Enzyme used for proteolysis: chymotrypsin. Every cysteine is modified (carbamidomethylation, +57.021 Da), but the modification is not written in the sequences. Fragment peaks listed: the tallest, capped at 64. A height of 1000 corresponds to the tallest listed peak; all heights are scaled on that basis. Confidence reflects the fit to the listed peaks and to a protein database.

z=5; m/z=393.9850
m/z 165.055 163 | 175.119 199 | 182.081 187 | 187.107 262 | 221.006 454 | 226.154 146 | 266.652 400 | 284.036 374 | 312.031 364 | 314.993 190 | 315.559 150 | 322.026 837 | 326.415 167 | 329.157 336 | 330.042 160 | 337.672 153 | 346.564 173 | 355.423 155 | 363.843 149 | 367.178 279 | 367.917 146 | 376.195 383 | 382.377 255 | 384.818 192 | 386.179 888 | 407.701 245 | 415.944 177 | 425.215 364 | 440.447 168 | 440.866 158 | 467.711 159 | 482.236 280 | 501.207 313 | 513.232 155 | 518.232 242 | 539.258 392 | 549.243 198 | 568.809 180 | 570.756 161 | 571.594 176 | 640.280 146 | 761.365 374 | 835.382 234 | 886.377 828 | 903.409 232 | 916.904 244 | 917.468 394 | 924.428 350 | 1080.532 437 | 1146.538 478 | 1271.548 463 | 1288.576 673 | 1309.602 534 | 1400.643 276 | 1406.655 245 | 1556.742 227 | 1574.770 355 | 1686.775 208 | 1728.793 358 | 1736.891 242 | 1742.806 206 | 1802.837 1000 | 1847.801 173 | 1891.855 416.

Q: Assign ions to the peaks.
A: 182.081: y1, 425.215: y3, 482.236: y4, 539.258: y5, 924.428: y9, 1080.532: y10, 1309.602: y13, 386.179: b4, 501.207: b5, 329.157: b6++, 886.377: b9, 1271.548: b13, 1891.855: y18-NH3, 640.280: b6-NH3, 513.232: b10-NH3++

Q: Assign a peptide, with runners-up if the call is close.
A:
* GGDRDRGGDRGGDRGGSRY	highly likely, 95%

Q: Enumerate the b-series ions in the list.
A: b4, b5, b6, b9 and b13.